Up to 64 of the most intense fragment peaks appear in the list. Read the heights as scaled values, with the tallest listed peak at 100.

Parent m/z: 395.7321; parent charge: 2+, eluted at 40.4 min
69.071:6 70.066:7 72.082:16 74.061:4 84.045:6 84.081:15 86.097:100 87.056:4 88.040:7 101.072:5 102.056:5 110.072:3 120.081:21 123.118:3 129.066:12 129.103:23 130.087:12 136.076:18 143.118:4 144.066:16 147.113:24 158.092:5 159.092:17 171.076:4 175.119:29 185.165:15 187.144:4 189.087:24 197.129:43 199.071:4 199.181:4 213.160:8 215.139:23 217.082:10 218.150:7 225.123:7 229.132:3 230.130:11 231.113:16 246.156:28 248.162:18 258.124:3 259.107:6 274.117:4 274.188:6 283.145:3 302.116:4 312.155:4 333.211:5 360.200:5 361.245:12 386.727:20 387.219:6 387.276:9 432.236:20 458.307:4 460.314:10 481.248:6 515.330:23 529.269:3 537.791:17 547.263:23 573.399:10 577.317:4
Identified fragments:
175.119: y1 +R
274.188: y2 +V
387.276: y3 +L
458.307: y4 +A
515.330: y5 +G
158.092: y1-NH3
258.124: b2-H2O
259.107: b2-NH3
101.072: a1
386.727: prec-H2O^2
387.219: prec-NH3^2
72.082: immonium V
84.045: immonium Q-NH3
86.097: immonium L/I
120.081: immonium F
Sequence: QFGALVR
ID confidence: confident, 99%
Mods: none
Formula: C36H59N11O9
Theoretical neutral mass: 789.4497 Da
Matched intensity: 32%
Bond coverage: 5 of 6
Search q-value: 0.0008
Precursor neutral mass: 789.450 Da

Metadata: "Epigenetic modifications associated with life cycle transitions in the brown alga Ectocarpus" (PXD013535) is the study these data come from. Taxonomy: Ectocarpus siliculosus. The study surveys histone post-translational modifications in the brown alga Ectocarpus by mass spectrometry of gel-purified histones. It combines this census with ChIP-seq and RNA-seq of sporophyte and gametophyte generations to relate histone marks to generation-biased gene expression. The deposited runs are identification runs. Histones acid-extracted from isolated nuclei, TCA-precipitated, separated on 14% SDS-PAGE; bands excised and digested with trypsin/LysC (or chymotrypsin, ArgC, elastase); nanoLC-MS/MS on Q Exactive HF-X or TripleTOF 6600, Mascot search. Sample details: strain: Ec32; material: histones from isolated nuclei; extract: acid-extracted histones, SDS-PAGE gel band, protease digest. Protease for the digest: trypsin. Run on Q Exactive HF-X, fragmented with HCD.